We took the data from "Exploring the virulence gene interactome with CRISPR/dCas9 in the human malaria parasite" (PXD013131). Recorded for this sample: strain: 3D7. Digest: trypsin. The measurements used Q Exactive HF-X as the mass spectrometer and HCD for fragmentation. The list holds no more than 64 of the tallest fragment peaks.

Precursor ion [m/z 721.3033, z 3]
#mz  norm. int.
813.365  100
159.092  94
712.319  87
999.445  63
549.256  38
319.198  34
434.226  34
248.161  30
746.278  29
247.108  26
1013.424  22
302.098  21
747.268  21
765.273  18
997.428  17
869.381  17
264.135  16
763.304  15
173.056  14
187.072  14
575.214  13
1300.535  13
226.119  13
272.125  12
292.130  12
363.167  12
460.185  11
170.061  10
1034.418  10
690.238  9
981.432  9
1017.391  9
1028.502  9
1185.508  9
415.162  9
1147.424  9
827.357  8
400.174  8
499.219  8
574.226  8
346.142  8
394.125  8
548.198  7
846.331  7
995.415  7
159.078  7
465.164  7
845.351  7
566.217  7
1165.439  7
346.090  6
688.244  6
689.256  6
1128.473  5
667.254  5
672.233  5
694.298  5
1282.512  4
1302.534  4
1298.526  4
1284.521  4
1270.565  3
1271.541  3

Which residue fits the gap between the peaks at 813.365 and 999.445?
Taking the difference yields 186.080, in agreement with tryptophan (W), residue mass 186.079.

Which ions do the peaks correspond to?
m/z 248.161: y2 +TK
m/z 319.198: y3 +A
m/z 434.226: y4 +D
m/z 549.256: y5 +D
m/z 712.319: y6 +Y
m/z 813.365: y7 +T
m/z 999.445: y8 +W
m/z 1185.508: y10 +GE
m/z 1300.535: y11 +D
m/z 292.130: b2 +QY
m/z 363.167: b3 +A
m/z 763.304: b7
m/z 1034.418: b10 +VDG
m/z 981.432: y8-18
m/z 346.142: b3-17
m/z 460.185: b4-17
m/z 574.226: b5-18
m/z 575.214: b5-17
m/z 689.256: b6-17
m/z 746.278: b7-17
m/z 845.351: b8-17
m/z 1017.391: b10-17
m/z 264.135: a2
m/z 159.078: internal GE-28
m/z 173.056: internal DG
m/z 187.072: internal GE
m/z 272.125: internal GVD
m/z 302.098: internal DGE
m/z 394.125: internal YDD
m/z 415.162: internal ANDN
m/z 465.164: internal YDDA
m/z 159.092: imm W

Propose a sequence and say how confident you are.
QYANDNGVDGEWTYDDATK
P(correct): 0.99
Other contenders: nothing close

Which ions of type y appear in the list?
y2, y3, y4, y5, y6, y7, y8, y10 and y11.

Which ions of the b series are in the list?
b2, b3, b7 and b10.

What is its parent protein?
Immunoglobulin G-binding protein G (spg, P06654, Streptococcus sp.), residues 258 to 276.